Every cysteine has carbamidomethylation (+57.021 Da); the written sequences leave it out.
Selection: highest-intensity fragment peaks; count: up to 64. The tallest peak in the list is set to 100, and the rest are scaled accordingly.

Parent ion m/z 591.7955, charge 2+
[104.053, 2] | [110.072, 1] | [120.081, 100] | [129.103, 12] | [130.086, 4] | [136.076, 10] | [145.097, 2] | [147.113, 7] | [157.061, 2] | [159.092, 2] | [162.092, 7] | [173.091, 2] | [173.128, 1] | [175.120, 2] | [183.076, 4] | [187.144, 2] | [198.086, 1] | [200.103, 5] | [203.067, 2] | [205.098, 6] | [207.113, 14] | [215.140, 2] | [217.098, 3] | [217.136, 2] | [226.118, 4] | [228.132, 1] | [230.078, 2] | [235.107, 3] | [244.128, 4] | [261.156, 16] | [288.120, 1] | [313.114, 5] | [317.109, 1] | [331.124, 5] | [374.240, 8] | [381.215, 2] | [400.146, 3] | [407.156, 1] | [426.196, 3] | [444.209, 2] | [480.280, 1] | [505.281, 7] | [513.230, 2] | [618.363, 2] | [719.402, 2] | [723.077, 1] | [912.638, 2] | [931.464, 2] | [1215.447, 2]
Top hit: FSDNTIMLNK
Confidence in the match: 99%
Precursor error: +1.2 ppm; Matched intensity: 74%; Observed mass: 1181.576 Da
Peak annotations: 104.053 immonium M | 120.081 immonium F | 129.103 y1-H2O | 130.086 y1-NH3 | 147.113 y1 | 187.144 internal-TI-CO | 203.067 internal-SD | 207.113 a2 | 215.140 internal-TI | 217.098 b2-H2O | 228.132 internal-LN | 230.078 internal-DN | 235.107 b2 | 244.128 y2-NH3 | 261.156 y2 | 313.114 internal-DNT-H2O | 317.109 internal-SDN | 331.124 internal-DNT | 374.240 y3 | 444.209 internal-DNTI | 505.281 y4 | 618.363 y5 | 931.464 y8-NH3

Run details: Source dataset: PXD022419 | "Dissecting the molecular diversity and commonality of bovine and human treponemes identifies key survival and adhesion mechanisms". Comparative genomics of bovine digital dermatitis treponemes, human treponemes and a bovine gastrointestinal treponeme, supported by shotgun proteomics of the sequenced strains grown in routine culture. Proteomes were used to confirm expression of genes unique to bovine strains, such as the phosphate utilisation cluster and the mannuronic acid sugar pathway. Experimental condition: material: cell pellet. Digestion of the proteins employed trypsin. Data acquired on Q Exactive.